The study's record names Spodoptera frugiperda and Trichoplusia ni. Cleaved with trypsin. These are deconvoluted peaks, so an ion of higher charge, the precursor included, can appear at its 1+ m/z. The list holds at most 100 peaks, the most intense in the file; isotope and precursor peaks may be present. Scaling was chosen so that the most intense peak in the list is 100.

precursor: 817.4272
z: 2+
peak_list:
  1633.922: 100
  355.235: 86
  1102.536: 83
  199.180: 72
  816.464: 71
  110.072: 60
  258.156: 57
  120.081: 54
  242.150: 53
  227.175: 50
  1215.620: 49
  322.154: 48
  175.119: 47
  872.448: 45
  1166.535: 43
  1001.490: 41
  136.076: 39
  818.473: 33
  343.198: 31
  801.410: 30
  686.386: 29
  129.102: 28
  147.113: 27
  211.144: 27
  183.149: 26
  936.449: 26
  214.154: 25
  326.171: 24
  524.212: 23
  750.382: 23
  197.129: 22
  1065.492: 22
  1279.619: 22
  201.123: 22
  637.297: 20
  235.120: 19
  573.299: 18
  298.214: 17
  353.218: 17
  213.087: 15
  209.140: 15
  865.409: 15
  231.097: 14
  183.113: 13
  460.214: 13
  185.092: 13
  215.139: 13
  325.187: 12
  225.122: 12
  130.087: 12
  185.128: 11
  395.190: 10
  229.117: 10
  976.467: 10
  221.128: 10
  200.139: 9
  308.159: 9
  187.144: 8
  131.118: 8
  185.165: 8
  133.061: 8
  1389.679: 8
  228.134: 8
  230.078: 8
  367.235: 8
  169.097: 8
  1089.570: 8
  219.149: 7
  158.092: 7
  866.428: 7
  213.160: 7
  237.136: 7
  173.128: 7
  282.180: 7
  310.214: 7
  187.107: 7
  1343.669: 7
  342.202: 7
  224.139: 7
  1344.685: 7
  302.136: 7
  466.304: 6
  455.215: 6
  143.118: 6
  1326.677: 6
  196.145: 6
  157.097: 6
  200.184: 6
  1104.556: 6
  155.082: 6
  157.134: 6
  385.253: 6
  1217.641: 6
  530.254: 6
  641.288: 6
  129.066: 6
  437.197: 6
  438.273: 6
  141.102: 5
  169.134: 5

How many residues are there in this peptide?
It contains 14 residues.

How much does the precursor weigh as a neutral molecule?
1632.840 Da, which is the difference m/z − 1.00728 multiplied by 2.

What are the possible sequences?
ILQLTEADILSDM(ox)R
Probability correct: 0.99

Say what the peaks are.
{"158.092": "y1-NH3", "175.119": "y1", "199.180": "a2", "200.184": "a2 M+1", "227.175": "b2", "258.156": "y2-CH4SO", "302.136": "int(TEA)", "322.154": "y2", "325.187": "int(QLT-H2O)", "342.202": "int(DIL)", "343.198": "int(QLT)", "355.235": "b3", "460.214": "y8-NH3²⁺", "524.212": "y4", "573.299": "y5-CH4SO", "637.297": "y5", "686.386": "y6-CH4SO", "750.382": "y6", "801.410": "y7-CH4SO", "865.409": "y7", "872.448": "y8-CH4SO", "936.449": "y8", "1001.490": "y9-CH4SO", "1065.492": "y9", "1102.536": "y10-CH4SO", "1166.535": "y10", "1215.620": "y11-CH4SO", "1279.619": "y11", "1389.679": "y12-H2O"}

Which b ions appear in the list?
b2 and b3.

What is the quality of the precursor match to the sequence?
That is an error of +0.4 ppm, since the calculated m/z is 817.4269.

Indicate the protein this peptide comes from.
SFRICE_002238 (SFRICE_002238, A0A2H1VVT9, Spodoptera frugiperda), residues 861 to 874 (other genes whose proteins hold it: 2).

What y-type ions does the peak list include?
y1, y2, y4, y5, y6, y7, y8, y9, y10 and y11.